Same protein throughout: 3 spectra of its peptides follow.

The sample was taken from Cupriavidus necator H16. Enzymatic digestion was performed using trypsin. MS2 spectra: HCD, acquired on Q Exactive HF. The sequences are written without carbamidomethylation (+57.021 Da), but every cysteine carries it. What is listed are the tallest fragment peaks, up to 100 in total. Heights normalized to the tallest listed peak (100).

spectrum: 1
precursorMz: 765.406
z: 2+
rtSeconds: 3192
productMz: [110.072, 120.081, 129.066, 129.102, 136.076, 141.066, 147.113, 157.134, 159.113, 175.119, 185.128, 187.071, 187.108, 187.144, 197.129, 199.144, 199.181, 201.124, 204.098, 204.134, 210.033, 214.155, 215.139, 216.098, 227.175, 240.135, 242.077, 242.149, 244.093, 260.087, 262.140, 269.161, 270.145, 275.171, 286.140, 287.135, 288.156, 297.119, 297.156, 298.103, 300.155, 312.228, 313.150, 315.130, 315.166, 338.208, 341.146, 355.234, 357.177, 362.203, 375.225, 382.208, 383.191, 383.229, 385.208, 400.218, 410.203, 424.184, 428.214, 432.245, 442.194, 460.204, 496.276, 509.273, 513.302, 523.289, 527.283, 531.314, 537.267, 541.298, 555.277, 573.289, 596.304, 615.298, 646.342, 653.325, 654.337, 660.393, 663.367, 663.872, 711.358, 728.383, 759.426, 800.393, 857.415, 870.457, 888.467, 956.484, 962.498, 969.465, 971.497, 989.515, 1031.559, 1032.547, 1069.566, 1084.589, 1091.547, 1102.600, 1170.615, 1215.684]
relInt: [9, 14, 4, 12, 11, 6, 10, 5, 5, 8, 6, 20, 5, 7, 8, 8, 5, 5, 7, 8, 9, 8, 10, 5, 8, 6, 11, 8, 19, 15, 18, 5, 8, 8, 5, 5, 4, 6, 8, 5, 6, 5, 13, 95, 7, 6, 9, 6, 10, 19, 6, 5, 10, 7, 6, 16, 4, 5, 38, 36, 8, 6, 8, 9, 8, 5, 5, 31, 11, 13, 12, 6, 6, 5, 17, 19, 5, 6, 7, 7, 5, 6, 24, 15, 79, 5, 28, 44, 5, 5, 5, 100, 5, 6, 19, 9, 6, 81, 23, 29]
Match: ADQLLTELDVGIDK
Confidence in the match: 99%
Peak identities: y9 at 989.52 | b3 at 315.13 | y10 at 1102.60 | b4 at 428.21 | y4 at 432.25 | y5 at 531.31 | y11 at 1215.68 | y8 at 888.47 | y7 at 759.43 | b2 at 187.07 | internal DQ at 244.09 | y2 at 262.14 | y6 at 646.34 | a4 at 400.22 | b5 at 541.30 | y1-H2O at 129.10 | y1 at 147.11 | internal DQL at 357.18 | internal LT at 215.14 | y10-H2O at 1084.59 | y5-H2O at 513.30 | internal QL-CO at 214.16 | internal LL at 227.18 | internal LT-H2O at 197.13 | internal QL at 242.15 | y12-H2O²⁺ 13C at 663.87 | y12-H2O²⁺ at 663.37 | internal LT-CO at 187.14 | internal LDVG at 385.21 | y3 at 375.23 | internal QLL at 355.23 | b3-H2O at 297.12 | internal GID at 286.14 | b5-H2O at 523.29 | internal LL-CO at 199.18 | y8-H2O at 870.46 | b3-NH3 at 298.10 | a3 at 287.14 | internal DQ-CO at 216.10 | y9-H2O at 971.50 | b4-H2O at 410.20
Apparently also in the isolation window: GDSVTLVGFGSFSAGK [z=2] - y2 at 204.13 | b3 at 260.09 | y3 at 275.17 | y4 at 362.20 | b5 at 460.20 | y5 at 509.27 | b6 at 573.29 | y6 at 596.30 | y7 at 653.33 | y8 at 800.39 | y9 at 857.42 | y10 at 956.48 | y11 at 1069.57 | y12 at 1170.62

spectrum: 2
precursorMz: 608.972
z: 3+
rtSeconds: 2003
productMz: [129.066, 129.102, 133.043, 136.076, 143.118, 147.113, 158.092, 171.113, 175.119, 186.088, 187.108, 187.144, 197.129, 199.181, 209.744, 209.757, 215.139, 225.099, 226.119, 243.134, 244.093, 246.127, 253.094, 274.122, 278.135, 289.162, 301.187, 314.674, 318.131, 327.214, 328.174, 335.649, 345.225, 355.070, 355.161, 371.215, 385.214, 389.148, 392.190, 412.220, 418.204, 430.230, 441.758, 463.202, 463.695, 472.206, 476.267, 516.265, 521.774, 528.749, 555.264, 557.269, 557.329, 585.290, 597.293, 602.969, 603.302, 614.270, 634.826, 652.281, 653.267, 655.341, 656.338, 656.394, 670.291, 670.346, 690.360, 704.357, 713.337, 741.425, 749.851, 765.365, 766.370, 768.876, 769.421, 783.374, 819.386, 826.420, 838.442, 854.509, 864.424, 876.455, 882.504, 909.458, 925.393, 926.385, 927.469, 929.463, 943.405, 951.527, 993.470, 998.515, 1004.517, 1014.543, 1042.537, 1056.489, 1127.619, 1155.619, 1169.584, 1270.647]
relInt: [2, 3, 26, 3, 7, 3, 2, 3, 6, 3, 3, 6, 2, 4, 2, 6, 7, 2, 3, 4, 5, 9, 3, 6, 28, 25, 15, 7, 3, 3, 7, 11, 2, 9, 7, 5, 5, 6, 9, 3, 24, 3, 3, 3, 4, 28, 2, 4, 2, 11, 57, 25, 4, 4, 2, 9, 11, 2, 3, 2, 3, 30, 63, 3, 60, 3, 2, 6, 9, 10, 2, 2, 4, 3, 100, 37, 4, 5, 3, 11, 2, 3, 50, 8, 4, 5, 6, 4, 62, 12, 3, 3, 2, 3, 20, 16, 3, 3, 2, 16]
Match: AVRDDVLICIDHEGGR
Confidence in the match: 99%
Peak identities: b7 at 769.42 | b6 at 656.34 | y8 at 943.41 | y6 at 670.29 | y5 at 555.26 | b8 at 882.50 | y7 at 783.37 | y5²⁺ at 278.14 | y8²⁺ at 472.21 | imm. C(cam) at 133.04 | b5 at 557.27 | y3 at 289.16 | y4 at 418.20 | b9 at 1042.54 | b11 at 1270.65 | y9 at 1056.49 | y9²⁺ at 528.75 | a8 at 854.51 | precursor-NH3³⁺ at 603.30 | y6²⁺ at 335.65 | a7 at 741.43 | y7²⁺ at 392.19 | precursor-H2O³⁺ at 602.97 | internal IC-CO at 246.13 | a2 at 143.12 | internal IC at 274.12 | b12²⁺ at 704.36 | y1 at 175.12 | internal CID at 389.15 | y8-NH3 at 926.39 | internal EGG at 244.09 | b7²⁺ at 385.21 | y14-NH3²⁺ at 819.39 | y8-NH3²⁺ at 463.70 | y10²⁺ at 585.29 | y8-H2O at 925.39 | y8-H2O²⁺ at 463.20 | b8²⁺ at 441.76 | y11²⁺ at 634.83 | a9 at 1014.54 | b10 at 1155.62 | internal DH at 253.09 | y6-NH3 at 653.27 | b3 at 327.21 | b13²⁺ at 768.88 | a10 at 1127.62 | b2 at 171.11 | y7-H2O at 765.37 | y10 at 1169.58 | y13²⁺ at 749.85 | y1-NH3 at 158.09 | y6-H2O at 652.28 | b9²⁺ at 521.77 | internal DH-CO at 225.10
Apparently also in the isolation window: GQYGHAVITLEPQEPGK [z=3] - y1 at 147.11 | b2 at 186.09 | y3 at 301.19 | y4 at 430.23 | b6 at 614.27 | y6 at 655.34 | b7 at 713.34 | b8 at 826.42 | b9 at 927.47 | y9 at 998.52

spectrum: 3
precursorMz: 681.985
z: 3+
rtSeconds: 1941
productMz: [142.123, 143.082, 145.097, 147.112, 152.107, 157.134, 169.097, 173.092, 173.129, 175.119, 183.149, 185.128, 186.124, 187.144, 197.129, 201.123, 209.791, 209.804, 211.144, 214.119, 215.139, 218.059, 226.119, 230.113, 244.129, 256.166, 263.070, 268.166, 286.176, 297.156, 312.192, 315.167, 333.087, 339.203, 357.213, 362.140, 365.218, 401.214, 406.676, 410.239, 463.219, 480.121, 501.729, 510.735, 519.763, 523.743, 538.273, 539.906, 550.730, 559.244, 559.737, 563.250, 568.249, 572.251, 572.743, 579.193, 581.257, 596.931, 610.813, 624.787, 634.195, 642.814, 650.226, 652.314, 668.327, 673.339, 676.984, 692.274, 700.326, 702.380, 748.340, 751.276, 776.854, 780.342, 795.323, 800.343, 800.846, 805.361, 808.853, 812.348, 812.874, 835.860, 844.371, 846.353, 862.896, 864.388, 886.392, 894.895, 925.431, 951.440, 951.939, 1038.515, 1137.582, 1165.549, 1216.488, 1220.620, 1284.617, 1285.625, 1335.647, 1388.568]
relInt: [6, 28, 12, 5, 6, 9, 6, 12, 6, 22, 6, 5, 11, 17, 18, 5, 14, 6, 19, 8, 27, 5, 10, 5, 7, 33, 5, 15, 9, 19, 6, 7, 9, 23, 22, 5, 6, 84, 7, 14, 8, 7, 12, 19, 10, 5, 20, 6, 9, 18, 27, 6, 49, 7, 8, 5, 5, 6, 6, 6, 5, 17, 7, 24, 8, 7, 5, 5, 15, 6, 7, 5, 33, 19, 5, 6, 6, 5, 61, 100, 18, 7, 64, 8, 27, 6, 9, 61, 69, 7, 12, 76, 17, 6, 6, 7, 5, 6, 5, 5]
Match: AALTAGCDM(+15.99)VLICNHPER
Confidence in the match: 99%
Peak identities: y6 at 812.35 | y3 at 401.21 | y8 at 1038.52 | y7 at 925.43 | y14²⁺ at 844.37 | y15²⁺ at 894.90 | y13²⁺ at 808.85 | y13-CH4SO²⁺ at 776.85 | b3 at 256.17 | b2 at 143.08 | internal LT at 215.14 | y15-CH4SO²⁺ at 862.90 | y5 at 652.31 | b4-H2O at 339.20 | y1 at 175.12 | b4 at 357.21 | y4 at 538.27 | y12²⁺ at 780.34 | internal LT-H2O at 197.13 | y10²⁺ at 642.81 | internal LT-CO at 187.14 | y9 at 1137.58 | internal ALT-H2O at 268.17 | y11²⁺ at 700.33 | b5-H2O at 410.24 | y16²⁺ 13C at 951.94 | internal TA at 173.09 | internal TA-CO at 145.10 | y8²⁺ at 519.76 | internal GCD at 333.09 | internal ALT at 286.18 | internal AL-CO at 157.13 | y7²⁺ at 463.22 | y11-CH4SO²⁺ at 668.33 | y16²⁺ at 951.44 | y14-NH3²⁺ at 835.86 | y12-CH4SO²⁺ at 748.34 | y6²⁺ at 406.68 | y10-CH4SO at 1220.62 | internal GCDM(+15.99) at 480.12 | y15³⁺ at 596.93 | y10-CH4SO²⁺ at 610.81 | y13-NH3²⁺ 13C at 800.85 | y13-NH3²⁺ at 800.34 | y10 13C at 1285.63 | internal GC at 218.06 | internal TAG at 230.11 | internal DM(+15.99)V at 362.14 | y11-CH4SO at 1335.65 | y6-NH3 at 795.32 | internal DM(+15.99) at 263.07 | internal AL at 185.13 | y10 at 1284.62

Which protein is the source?
Beta-hexosaminidase (nagZ, Q0K8N8).

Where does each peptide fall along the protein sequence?
AVRDDVLICIDHEGGR (60-75), AALTAGCDMVLICNHPER (277-294), ADQLLTELDVGIDK (295-308).

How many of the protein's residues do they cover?
Coverage by residue: 48 of 349 (14%).